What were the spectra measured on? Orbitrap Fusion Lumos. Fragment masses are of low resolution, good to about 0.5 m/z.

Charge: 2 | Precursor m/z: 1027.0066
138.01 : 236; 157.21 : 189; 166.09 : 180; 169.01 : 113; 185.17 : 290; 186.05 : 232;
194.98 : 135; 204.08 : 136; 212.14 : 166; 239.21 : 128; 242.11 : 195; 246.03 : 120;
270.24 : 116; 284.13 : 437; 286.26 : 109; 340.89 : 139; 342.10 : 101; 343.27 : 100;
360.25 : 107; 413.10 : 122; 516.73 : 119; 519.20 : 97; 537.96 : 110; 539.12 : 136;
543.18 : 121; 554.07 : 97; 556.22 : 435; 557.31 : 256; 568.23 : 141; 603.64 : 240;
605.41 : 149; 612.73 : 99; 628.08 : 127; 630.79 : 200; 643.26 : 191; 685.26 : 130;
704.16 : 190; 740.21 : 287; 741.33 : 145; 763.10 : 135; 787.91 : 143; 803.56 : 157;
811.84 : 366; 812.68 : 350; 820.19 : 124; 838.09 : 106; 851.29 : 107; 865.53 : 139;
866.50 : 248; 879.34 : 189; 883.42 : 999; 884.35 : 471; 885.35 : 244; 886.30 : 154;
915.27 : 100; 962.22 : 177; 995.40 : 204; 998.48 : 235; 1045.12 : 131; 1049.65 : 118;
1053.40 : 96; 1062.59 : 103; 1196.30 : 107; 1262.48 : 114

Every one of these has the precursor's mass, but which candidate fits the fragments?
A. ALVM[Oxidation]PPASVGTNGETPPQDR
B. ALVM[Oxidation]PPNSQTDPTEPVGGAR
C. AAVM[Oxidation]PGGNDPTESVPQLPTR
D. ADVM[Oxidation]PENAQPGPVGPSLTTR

Pick B, ALVM[Oxidation]PPNSQTDPTEPVGGAR. Counting the matched b and y ions gives 7 for A, 11 for B, 3 for C and 3 for D.

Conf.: near certain
Peak labels: 185.17 is b2, 246.03 is y2, 284.13 is b3, 360.25 is y4, 413.10 is b4-H2O, 556.22 is y6, 685.26 is y7, 811.84 is y16 2+, 883.42 is y9, 884.35 is y9 13C, 998.48 is y10